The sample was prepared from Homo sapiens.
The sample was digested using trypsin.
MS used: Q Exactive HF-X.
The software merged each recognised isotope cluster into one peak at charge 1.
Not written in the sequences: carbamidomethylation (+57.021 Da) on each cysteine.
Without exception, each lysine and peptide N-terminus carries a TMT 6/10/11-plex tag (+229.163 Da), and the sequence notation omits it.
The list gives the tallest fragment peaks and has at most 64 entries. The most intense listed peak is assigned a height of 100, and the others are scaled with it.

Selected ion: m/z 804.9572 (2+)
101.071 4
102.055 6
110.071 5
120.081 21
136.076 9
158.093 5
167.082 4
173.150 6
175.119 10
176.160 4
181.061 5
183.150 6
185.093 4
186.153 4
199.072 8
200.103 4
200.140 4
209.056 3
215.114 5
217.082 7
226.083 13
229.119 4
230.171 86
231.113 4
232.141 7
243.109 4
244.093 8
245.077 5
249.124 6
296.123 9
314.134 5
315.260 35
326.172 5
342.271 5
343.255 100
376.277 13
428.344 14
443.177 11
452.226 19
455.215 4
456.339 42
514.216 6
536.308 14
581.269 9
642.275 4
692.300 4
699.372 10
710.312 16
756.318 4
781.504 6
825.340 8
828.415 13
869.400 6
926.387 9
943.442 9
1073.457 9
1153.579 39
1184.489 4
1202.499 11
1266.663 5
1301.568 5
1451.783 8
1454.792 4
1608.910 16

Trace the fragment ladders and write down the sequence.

The precursor, m/z 804.9572 with charge state 2+, has neutral mass 1607.900 Da.

y ladder as read from the C-terminus, with water plus a proton (19.018) as the base:
y1 376.277: +357.259 = K(+229.16)
y2 536.308: +160.031 = C(+57.02)
y3 699.372: +163.064 = Y
y4 828.415: +129.043 = E
y5 943.442: +115.027 = D
y7 1153.579: +210.137 = a mass that would fit L/I + P
y8 1266.663: +113.084 = L/I
Last y ion to MH+: 342.24 = L/I with the terminal +229.16

b ladder (N-terminus first), start = proton (1.007):
b1 343.255: +342.248 = L/I with the terminal +229.16
b2 456.339: +113.084 = L/I
b ion 781.504: +325.165 = a stretch that the mass alone does not identify

Sequence with mass gaps: LL[gap 210.137]DEYCK. L stands for leucine or isoleucine, which have the same mass.

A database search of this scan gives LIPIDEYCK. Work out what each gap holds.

PI accounts for the 210.137 gap (calc. 210.137).
Its calculated mass is 1607.900 Da, and the precursor gives 1607.900.

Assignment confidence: 99%
Annotated peaks: 376.277: y1, 536.308: y2, 699.372: y3, 828.415: y4, 943.442: y5, 1153.579: y7, 1266.663: y8, 343.255: b1, 456.339: b2, 781.504: b5, 315.260: a1, 428.344: a2, 1608.910: precursor, 217.082: DE-CO internal, 229.119: ID internal, 245.077: DE internal, 326.172: PID internal, 455.215: PIDE internal, 102.055: E immonium, 136.076: Y immonium, 230.171: intact tag